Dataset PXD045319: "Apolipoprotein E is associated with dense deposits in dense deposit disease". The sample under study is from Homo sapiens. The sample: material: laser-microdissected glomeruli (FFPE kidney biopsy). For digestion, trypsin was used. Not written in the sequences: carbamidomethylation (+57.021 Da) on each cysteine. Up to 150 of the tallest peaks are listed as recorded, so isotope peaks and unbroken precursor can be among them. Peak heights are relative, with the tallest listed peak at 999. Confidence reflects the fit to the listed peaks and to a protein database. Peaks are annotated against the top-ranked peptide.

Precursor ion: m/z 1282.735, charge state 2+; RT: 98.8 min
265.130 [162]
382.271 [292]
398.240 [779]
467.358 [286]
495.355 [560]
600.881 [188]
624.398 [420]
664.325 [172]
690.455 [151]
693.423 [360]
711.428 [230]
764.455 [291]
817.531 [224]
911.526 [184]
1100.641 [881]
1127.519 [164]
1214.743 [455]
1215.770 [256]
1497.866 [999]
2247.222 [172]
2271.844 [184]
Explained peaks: 398.240 is y4, 1214.743 is y12, 1497.866 is y15 +PGE, 382.271 is b2 +[Myristoyl]-GN, 495.355 is b3 +L, 624.398 is b4 +E, 711.428 is b5 +S, 693.423 is b5-H2O, 764.455 is b6-H2O, 467.358 is a3
Rank 1: [Myristoyl]-GNLESAEGVPGEPPSVPLLLPPGK [40%]; alternatively another sequence or form [60%]
Observed mass: 2563.455 Da